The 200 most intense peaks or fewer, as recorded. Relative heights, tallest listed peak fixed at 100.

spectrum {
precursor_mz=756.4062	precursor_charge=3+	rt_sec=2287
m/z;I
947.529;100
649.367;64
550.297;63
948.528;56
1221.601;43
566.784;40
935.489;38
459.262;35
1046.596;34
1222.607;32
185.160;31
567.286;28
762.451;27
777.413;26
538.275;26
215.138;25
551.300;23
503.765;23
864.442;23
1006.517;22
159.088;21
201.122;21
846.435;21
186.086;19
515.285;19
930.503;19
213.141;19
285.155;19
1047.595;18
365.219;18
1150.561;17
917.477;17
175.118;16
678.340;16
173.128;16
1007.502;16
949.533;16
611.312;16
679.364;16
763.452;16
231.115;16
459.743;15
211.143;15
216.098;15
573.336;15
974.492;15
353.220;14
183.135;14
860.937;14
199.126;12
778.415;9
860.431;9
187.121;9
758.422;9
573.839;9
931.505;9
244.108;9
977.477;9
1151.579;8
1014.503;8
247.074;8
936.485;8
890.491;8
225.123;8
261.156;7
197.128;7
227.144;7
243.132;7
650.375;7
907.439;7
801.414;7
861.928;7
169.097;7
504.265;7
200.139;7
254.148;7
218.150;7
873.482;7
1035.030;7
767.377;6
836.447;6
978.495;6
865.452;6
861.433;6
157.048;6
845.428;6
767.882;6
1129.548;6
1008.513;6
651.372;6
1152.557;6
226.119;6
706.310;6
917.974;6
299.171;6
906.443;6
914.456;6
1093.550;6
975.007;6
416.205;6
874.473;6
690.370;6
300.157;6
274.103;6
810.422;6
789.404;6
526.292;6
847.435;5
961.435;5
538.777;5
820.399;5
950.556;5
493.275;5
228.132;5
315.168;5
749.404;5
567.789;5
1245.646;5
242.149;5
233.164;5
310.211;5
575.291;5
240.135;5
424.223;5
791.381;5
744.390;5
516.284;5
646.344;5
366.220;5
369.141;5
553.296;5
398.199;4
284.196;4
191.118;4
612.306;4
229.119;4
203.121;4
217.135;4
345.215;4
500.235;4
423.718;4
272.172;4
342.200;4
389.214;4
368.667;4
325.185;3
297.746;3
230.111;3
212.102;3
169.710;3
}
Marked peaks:
218.150: y_2
365.219: y_3
493.275: y_4
550.297: y_5
649.367: y_6
325.185: y_6++
762.451: y_7
947.529: y_9
1046.596: y_10
315.168: b_3
515.285: b_5
678.340: b_6
777.413: b_7
389.214: b_7++
864.442: b_8
935.489: b_9
1006.517: b_10
503.765: b_10++
1093.550: b_11
1150.561: b_12
1221.601: b_13
611.312: b_13++
200.139: y_2-H2O
201.122: y_2-NH3
873.482: y_8-NH3
930.503: y_9-NH3
169.097: b_2-NH3
398.199: b_4-H2O
846.435: b_8-H2O
423.718: b_8-H2O++
917.477: b_9-H2O
538.275: b_11-H2O++
566.784: b_12-H2O++
744.390: b_16-H2O++
801.414: b_17-NH3++
836.447: a_8
186.086: internal GQ
212.102: internal SAA-H2O
216.098: internal ASG
228.132: internal GAV
230.111: internal SAA
242.149: internal QL
285.155: internal VGQ
299.171: internal GQL
366.220: y_3 M+1
504.265: b_10++ M+1
516.284: b_5 M+1
538.777: b_11-H2O++ M+1
551.300: y_5 M+1
567.286: b_12-H2O++ M+1
567.789: b_12-H2O++ M+2
650.375: y_6 M+1
763.452: y_7 M+1
778.415: b_7 M+1
847.435: b_8-H2O M+1
865.452: b_8 M+1
931.505: y_9-NH3 M+1
936.485: b_9 M+1
948.528: y_9 M+1
949.533: y_9 M+2
1047.595: y_10 M+1
1222.607: b_13 M+1
Ranked matches:
* KGETVYVSAASGAVGQLVGQFAK - confident
Precursor mass error: +0.5 ppm; Explained intensity: 60%; Bond coverage: 17 of 22; Residues the ladder does not order: K1-E3, T4-V5, G15-Q16, A22-K23

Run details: The sample was prepared from Musa AAB Group. Recorded for this sample: material: fruit pulp; extract: phenol extraction, ammonium acetate precipitation, tryptic digest. The protease used was trypsin. Tandem mass spectra were obtained on Q Exactive.